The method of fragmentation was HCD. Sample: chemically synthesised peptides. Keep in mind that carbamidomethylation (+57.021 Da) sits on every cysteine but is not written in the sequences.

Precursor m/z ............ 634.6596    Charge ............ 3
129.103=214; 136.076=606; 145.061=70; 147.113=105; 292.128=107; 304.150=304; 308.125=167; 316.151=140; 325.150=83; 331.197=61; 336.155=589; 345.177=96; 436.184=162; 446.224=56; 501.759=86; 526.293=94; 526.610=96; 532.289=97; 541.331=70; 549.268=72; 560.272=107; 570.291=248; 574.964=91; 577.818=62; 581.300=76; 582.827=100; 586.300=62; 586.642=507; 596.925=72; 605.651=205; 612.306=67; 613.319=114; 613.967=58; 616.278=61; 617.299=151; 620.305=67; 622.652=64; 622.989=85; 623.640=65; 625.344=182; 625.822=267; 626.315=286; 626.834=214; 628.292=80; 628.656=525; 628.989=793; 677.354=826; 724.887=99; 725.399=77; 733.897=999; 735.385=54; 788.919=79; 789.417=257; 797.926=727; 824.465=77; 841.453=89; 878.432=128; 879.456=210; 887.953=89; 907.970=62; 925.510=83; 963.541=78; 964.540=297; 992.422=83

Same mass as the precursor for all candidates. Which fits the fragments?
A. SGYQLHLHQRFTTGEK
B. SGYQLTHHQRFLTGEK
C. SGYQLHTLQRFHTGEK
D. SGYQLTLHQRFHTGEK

D (SGYQLTLHQRFHTGEK). Matches (b and y ions) = 11 for A, 12 for B, 12 for C and 14 for D.

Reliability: high, 99%
Marked peaks:
ion	m/z
y1-H2O	129.103
imm Y	136.076
b2	145.061
y1	147.113
int(YQ)	292.128
b3	308.125
y3-NH3	316.151
b4	436.184
y8++	501.759
y13+++	532.289
b5	549.268
y9++	570.291
y14+++	586.642
y15+++	605.651
y10++	626.834
precursor-H2O+++	628.656
precursor-NH3+++	628.989
y11++	677.354
y12-H2O++	724.887
y12++	733.897
y13-H2O++	788.919
y13-NH3++	789.417
y13++	797.926
b15++	878.432
y14++	879.456
y15++	907.970